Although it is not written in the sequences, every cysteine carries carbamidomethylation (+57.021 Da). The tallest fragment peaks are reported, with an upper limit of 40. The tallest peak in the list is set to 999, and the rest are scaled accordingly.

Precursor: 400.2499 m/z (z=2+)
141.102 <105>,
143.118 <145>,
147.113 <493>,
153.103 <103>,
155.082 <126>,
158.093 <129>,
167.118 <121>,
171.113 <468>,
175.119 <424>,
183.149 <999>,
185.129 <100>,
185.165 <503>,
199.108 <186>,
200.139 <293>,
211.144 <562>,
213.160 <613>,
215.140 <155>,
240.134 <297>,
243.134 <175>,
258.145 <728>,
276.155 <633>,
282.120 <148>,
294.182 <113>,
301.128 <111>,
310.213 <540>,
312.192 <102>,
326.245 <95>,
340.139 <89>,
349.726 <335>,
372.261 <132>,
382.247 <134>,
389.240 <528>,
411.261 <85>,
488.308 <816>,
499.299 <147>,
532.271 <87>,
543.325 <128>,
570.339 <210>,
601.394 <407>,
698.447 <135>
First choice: TPIVIEK, probability 0.99
Monoisotopic mass: 798.4851 Da | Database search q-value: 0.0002 | Taxon: Madurella mycetomatis
Interpreted peaks:
141.102 <105> none,
143.118 <145> none,
147.113 <493> y1,
153.103 <103> none,
155.082 <126> none,
158.093 <129> none,
167.118 <121> none,
171.113 <468> a2,
175.119 <424> none,
183.149 <999> internal PI-CO,
185.129 <100> none,
185.165 <503> internal IV-CO,
199.108 <186> b2,
200.139 <293> none,
211.144 <562> internal PI,
213.160 <613> internal IV,
215.140 <155> internal IE-CO,
240.134 <297> none,
243.134 <175> internal IE,
258.145 <728> y2-H2O,
276.155 <633> y2,
282.120 <148> none,
294.182 <113> b3-H2O,
301.128 <111> none,
310.213 <540> internal PIV,
312.192 <102> b3,
326.245 <95> internal IVI,
340.139 <89> none,
349.726 <335> y6++,
372.261 <132> none,
382.247 <134> none,
389.240 <528> y3,
411.261 <85> b4,
488.308 <816> y4,
499.299 <147> none,
532.271 <87> none,
543.325 <128> none,
570.339 <210> none,
601.394 <407> y5,
698.447 <135> y6

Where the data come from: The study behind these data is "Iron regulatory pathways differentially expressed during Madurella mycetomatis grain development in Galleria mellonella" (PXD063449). Species sampled: Madurella mycetomatis. Conditions of this sample: strain: MM55; material: mycelia; treatment: iron limitation; time: 7 days; medium: iron-deplete yeast nitrogen base with glucose and glutamine, pH 6.5; extract: SDS lysate, FASP tryptic digest. Proteins were digested with trypsin. Acquisition details: instrument Q Exactive, fragmentation HCD.